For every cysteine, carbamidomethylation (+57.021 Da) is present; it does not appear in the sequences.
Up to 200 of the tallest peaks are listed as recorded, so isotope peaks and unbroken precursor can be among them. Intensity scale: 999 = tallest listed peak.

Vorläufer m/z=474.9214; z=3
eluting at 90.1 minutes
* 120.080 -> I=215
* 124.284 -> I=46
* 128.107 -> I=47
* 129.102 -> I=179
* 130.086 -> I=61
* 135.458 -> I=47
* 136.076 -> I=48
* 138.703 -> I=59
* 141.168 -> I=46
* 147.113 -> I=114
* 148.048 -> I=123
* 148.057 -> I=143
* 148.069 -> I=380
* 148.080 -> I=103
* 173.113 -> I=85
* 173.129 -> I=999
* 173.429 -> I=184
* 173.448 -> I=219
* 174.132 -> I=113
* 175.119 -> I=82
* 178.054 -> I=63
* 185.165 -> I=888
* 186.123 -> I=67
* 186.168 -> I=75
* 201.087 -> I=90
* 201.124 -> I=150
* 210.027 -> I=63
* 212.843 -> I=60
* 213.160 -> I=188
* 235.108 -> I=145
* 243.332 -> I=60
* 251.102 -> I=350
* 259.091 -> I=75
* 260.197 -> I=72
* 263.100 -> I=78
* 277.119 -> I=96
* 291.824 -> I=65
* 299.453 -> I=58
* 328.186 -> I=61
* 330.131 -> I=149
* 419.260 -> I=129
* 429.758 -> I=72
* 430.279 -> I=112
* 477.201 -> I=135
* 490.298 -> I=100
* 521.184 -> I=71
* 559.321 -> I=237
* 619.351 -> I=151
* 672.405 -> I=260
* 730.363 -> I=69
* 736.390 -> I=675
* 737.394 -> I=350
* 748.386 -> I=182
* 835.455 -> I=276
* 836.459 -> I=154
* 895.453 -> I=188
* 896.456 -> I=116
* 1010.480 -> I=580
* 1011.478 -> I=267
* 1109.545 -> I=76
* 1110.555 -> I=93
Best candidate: SILVDFEEASGKK
Match probability: 0.99
Other candidates: none found
Mods: none
Precursor mass error: +1.5 ppm
Share of listed intensity explained: 38%
Backbone bonds with an ion: 8 of 12
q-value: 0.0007
From protein: Coiled-coil domain-containing protein 158 (Ccdc158, Q8CDI6)
Residues: 190-202
Taxon: Mus musculus
Neutral mass: 1421.742 Da
Residues the ladder does not order: S1-I2, S10-K12
Identified fragments: 120.080 imm F, 129.102 y1-H2O, 130.086 y1-NH3, 147.113 y1, 173.129 a2, 174.132 a2 M+1, 201.124 b2, 328.186 int LVD, 330.131 int EEA, 419.260 y4, 477.201 int FEEA, 490.298 y5, 730.363 y7-H2O, 748.386 y7, 895.453 y8, 896.456 y8 M+1, 1010.480 y9, 1011.478 y9 M+1, 1109.545 y10, 1110.555 y10 M+1

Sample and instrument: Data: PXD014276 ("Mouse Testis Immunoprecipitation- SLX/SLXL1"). The sample under study is from Mus musculus. Proteins were subjected to digestion with trypsin. Fragmentation method: HCD.